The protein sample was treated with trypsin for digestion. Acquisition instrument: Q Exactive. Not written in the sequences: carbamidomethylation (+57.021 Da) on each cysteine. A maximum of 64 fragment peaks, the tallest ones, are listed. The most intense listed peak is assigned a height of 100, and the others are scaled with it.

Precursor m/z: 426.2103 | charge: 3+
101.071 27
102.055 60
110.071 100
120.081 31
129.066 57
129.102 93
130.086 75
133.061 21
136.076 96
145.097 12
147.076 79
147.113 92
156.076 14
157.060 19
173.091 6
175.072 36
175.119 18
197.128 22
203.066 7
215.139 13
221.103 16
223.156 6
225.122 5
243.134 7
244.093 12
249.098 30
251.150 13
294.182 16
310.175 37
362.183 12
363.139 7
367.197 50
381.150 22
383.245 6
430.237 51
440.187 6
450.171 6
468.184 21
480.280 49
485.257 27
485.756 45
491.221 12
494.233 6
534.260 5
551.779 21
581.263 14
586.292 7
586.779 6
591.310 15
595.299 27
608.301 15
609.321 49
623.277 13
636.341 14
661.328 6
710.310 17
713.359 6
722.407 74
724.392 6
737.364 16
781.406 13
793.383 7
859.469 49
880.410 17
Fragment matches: y1 +K 147.11; y2 +Y 310.18; y3 +G 367.20; y4 +L 480.28; y5 +E 609.32; y6 +L 722.41; y7 +H 859.47; y7(2+) 430.24; y9(2+) +DQ 551.78; y10(2+) +S 595.30; b2 +SS 175.07; y1-H2O 129.10; y1-NH3 130.09; y5-H2O 591.31; y8-H2O(2+) 485.26; y8-NH3(2+) 485.76; y10-H2O(2+) 586.29; y10-NH3(2+) 586.78; b2-H2O 157.06; a2 147.08; internal SD 203.07; internal LE-CO 215.14; internal HL-CO 223.16; internal LE-H2O 225.12; internal LE 243.13; internal DQ 244.09; internal HL 251.15; internal DQH 381.15; internal SDQH 468.18; internal DQHL 494.23; Q immonium 101.07; E immonium 102.06; H immonium 110.07; Y immonium 136.08
Candidate: SSDQHLELGYK
Confidence: 99%
Modified residues: none; Theoretical neutral mass: 1275.6095 Da; Backbone bonds with an ion: 9 of 10; Precursor neutral mass: 1275.609 Da; Stretches of unproven order: D3-Q4